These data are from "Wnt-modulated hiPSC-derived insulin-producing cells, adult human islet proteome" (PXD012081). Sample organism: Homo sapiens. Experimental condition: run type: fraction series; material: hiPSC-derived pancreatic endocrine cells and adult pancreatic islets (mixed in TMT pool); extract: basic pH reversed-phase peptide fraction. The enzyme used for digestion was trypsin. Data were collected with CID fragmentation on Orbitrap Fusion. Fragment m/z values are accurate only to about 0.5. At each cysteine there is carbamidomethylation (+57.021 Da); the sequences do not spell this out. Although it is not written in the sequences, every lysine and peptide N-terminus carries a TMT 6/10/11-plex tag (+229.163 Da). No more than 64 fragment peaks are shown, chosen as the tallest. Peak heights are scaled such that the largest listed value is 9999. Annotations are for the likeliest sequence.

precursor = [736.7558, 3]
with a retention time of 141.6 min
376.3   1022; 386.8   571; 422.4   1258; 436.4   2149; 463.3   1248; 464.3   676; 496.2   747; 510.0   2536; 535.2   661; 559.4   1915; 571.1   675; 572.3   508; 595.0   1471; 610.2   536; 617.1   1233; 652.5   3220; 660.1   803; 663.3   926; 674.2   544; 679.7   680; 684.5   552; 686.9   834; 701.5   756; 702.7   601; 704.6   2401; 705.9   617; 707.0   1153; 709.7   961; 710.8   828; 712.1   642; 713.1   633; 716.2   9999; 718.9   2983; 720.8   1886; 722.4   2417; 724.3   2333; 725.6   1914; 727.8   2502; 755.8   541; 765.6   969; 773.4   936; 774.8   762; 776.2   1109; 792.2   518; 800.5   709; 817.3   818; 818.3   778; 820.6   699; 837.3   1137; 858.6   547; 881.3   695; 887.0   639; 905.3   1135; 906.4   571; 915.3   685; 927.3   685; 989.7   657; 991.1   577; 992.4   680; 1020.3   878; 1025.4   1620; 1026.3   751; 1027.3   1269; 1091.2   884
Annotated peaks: 535.2: y5 | 663.3: y6 | 776.2: y7 | 905.3: y8 | 1020.3: y9 | 1091.2: y10 | 718.9: y13(2+) | 386.8: b4(2+) | 510.0: b6(2+) | 595.0: b8(2+) | 652.5: b9(2+) | 773.4: b11(2+) | 837.3: b12(2+) | 887.0: b13(2+) | 915.3: b14(2+) | 559.4: b7(2+) or a1 | 906.4: y8 iso1
Suggested sequence: KAGGVFVADEIQVGFGR
Confidence: confident
Matched intensity: 28%; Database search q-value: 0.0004; Species: Homo sapiens